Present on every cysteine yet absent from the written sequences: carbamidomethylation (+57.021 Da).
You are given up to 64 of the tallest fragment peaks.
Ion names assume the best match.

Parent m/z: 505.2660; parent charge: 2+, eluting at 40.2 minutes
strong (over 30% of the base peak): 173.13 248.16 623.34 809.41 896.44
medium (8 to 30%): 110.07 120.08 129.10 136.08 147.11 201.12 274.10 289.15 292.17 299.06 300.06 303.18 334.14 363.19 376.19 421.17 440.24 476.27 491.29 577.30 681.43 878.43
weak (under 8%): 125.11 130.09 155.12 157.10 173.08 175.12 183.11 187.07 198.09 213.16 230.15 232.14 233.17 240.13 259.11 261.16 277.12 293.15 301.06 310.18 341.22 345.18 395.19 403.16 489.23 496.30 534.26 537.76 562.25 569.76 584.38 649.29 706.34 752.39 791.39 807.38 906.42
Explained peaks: 147.11 (y1); 248.16 (y2); 363.19 (y3); 476.27 (y4); 623.34 (y5); 752.39 (y6); 809.41 (y7); 896.44 (y8); 201.12 (b2); 534.26 (b5); 129.10 (y1-H2O); 130.09 (y1-NH3); 345.18 (y3-H2O); 791.39 (y7-H2O); 878.43 (y8-H2O); 183.11 (b2-H2O); 240.13 (b3-H2O); 173.13 (a2); 230.15 (a3); 187.07 (internal GE); 233.17 (internal FL-CO); 259.11 (internal EF-H2O); 261.16 (internal FL); 274.10 (internal SGE); 277.12 (internal EF); 334.14 (internal GEF); 376.19 (internal FLD); 421.17 (internal SGEF); 120.08 (Imm-F)
Match: LSGEFLDTK
Posterior probability: 0.99
Chemical formula: C45H72N10O16; Monoisotopic mass: 1008.5128 Da; Precursor error: +4.6 ppm; Matched intensity: 68%; Cleavages seen: 8 of 8; Precursor neutral mass: 1008.517 Da; Order not shown by the fragments: none

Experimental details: The origin of the sample is Homo sapiens. For these spectra the fragmentation method was HCD.